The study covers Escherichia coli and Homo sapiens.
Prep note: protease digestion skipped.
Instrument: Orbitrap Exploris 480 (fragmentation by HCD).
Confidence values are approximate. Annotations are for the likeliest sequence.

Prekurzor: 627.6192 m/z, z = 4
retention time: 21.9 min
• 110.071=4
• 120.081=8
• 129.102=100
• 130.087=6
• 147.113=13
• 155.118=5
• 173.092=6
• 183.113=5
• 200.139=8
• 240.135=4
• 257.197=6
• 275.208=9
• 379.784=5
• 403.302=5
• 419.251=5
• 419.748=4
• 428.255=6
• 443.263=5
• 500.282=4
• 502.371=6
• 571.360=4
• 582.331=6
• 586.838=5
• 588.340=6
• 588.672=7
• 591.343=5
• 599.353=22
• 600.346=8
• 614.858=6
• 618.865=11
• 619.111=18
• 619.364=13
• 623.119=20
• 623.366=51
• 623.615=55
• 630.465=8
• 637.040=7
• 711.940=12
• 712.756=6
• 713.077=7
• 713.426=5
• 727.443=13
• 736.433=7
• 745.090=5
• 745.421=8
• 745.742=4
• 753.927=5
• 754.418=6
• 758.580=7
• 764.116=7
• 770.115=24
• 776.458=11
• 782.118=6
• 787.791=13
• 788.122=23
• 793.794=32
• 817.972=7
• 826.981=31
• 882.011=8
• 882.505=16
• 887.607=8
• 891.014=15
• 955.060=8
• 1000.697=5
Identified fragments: 120.08 imm. F | 129.10 y1-H2O | 130.09 y1-NH3 | 147.11 y1 | 173.09 int. AT | 183.11 b2-NH3 | 200.14 b2 | 257.20 y2-H2O | 275.21 y2 | 379.78 y6++ | 403.30 y3 | 419.25 b9-H2O++ | 419.75 b9-NH3++ | 428.26 b9++ | 443.26 b5 | 500.28 b6 | 502.37 y4 | 571.36 a7 | 582.33 b7-NH3 | 599.35 b7 | 623.12 prec-H2O++++ | 623.37 prec-NH3++++ | 623.62 prec-NH3++++ isotope | 630.47 y5 | 637.04 y16+++ | 711.94 y12++ | 712.76 y19+++ | 727.44 b8 | 736.43 y20+++ | 745.09 b21+++ | 745.42 b21+++ isotope | 770.12 y21+++ | 776.46 y13++ | 787.79 b22+++ | 788.12 b22+++ isotope | 793.79 y22+++ | 817.97 y14-H2O++ | 826.98 y14++ | 882.01 y15-H2O++ | 882.51 y15-NH3++ | 887.61 y7 | 891.01 y15++ | 955.06 y16++ | 1000.70 y8
Top hit: KATAAGVKQTESTSFLEKKVKKK
Assignment confidence: high
Modifications: none
Error: -0.2 ppm
Bond coverage: 19 of 22
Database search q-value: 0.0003
Source protein: Proteasome subunit alpha type-6 (PSMA6, P60900)
Location: 164-186
Species: Homo sapiens
Neutral mass: 2506.448 Da